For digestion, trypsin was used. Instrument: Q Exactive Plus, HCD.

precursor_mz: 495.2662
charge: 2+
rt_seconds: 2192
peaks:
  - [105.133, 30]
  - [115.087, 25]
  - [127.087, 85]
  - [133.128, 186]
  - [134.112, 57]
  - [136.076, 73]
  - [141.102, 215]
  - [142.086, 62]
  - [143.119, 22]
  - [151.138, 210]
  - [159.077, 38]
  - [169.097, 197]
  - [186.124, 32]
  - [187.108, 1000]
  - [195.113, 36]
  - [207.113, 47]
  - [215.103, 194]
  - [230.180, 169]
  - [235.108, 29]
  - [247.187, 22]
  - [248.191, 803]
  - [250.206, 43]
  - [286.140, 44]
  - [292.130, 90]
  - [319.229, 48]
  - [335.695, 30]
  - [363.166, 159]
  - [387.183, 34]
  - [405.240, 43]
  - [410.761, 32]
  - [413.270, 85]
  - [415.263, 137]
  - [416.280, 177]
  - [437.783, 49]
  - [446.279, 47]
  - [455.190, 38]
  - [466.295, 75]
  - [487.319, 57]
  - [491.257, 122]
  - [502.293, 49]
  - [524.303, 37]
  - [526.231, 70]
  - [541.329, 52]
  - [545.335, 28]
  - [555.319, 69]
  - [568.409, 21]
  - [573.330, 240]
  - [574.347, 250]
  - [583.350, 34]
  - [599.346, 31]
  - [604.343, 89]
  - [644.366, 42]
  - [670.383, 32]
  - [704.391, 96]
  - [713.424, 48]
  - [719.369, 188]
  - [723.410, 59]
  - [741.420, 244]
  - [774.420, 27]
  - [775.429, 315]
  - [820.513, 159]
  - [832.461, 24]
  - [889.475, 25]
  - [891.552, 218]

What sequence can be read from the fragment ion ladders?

Precursor m/z 495.2662 at 2+ works out to 988.518 Da neutral mass.

y series from the C-terminal end, starting value H2O + H+ (19.018):
y1 151.138: +132.120 = K(+4.03)
y2 250.206: +99.068 = V
y3 413.270: +163.064 = Y
y4 541.329: +128.059 = Q
y5 704.391: +163.062 = Y
y6 775.429: +71.038 = A
Taking the last y ion from MH+ leaves 214.10 = possibly D + V

b ions: N-terminus first, starting mass one proton (1.007):
b2 215.103: +214.096 = possibly D + V
b3 286.140: +71.037 = A

Putting the steps together: [gap 214.096]AYQYVK[+4.0251]. This is not a full sequence.

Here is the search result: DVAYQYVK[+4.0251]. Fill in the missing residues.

Gap 214.096 -> DV (214.095)
Whole peptide: calculated 988.517 Da, measured 988.518.

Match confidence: 99%
Marked peaks: y1 (151.138), y2 (250.206), y3 (413.270), y4 (541.329), y5 (704.391), y6 (775.429), b2 (215.103), b3 (286.140), y1-H2O (133.128), y1-NH3 (134.112), y4-NH3 (524.303), a2 (187.108), int AYQ (363.166), int YQY (455.190), int AYQY (526.231), Imm-Y (136.076)